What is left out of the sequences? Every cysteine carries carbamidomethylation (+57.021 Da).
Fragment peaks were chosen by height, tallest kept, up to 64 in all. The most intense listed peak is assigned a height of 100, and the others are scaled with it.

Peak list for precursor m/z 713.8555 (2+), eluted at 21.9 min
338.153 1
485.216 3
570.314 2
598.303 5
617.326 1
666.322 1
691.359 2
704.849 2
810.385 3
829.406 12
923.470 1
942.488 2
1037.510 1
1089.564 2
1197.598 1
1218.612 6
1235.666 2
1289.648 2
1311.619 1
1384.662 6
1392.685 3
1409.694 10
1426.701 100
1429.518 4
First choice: HAEFLPDLNNEK
Conf.: 99%
Molecular formula: C63H95N17O21; Calculated monoisotopic mass: 1425.6888 Da; Cleavages seen: 8 of 11; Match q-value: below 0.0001; Neutral mass: 1425.696 Da; Residues the ladder does not order: P6-D7, N10-K12
Fragment ions:
m/z 617.326: y5
m/z 829.406: y7
m/z 942.488: y8
m/z 1089.564: y9
m/z 1218.612: y10
m/z 1289.648: y11
m/z 338.153: b3
m/z 485.216: b4
m/z 598.303: b5
m/z 810.385: b7
m/z 923.470: b8
m/z 1037.510: b9
m/z 704.849: precursor-H2O(2+)
m/z 1426.701: precursor

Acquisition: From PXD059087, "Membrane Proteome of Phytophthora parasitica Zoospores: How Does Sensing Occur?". Biological source: Phytophthora nicotianae. Sample conditions: material: zoospore flagella membrane fraction; time: zoospore stage; medium: V8 liquid medium, then 2% water agar for 7 days, zoospores released in water; extract: membrane-enriched (Mem-PER), SDS-PAGE gel band in-gel tryptic digest. Protease: trypsin. Data were collected on timsTOF Pro.